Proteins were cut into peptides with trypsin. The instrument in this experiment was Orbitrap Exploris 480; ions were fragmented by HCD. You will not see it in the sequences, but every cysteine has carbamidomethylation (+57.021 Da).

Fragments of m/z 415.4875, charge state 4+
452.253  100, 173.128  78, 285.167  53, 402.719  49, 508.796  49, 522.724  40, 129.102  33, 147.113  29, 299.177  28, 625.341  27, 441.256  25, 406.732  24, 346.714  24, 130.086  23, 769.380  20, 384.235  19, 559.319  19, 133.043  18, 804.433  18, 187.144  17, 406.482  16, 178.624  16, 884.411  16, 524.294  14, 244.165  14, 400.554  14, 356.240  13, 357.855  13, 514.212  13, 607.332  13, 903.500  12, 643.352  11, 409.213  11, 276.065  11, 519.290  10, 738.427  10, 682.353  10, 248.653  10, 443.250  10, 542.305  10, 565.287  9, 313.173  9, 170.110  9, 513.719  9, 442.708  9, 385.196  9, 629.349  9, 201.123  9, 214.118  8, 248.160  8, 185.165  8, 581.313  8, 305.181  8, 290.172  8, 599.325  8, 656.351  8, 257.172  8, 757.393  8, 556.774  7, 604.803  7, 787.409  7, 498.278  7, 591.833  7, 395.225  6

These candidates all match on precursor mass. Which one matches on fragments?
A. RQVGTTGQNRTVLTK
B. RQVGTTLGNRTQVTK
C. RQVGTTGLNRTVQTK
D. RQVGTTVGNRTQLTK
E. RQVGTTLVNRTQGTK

Option E: RQVGTTLVNRTQGTK.

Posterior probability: 0.99
Peak identities: 129.102 = y1-H2O; 130.086 = y1-NH3; 147.113 = y1; 214.118 = int. VN; 248.160 = y2; 257.172 = a2; 285.167 = b2; 305.181 = y3; 313.173 = b6-H2O++; 356.240 = a3; 384.235 = b3; 402.719 = y7++; 441.256 = b4; 443.250 = y8-H2O++; 452.253 = y8++; 508.796 = y9++; 524.294 = b5-H2O; 542.305 = b5; 559.319 = y10++; 625.341 = b6-H2O; 629.349 = y12-H2O++; 643.352 = b6; 738.427 = b7-H2O; 787.409 = y7-NH3; 804.433 = y7; 903.500 = y8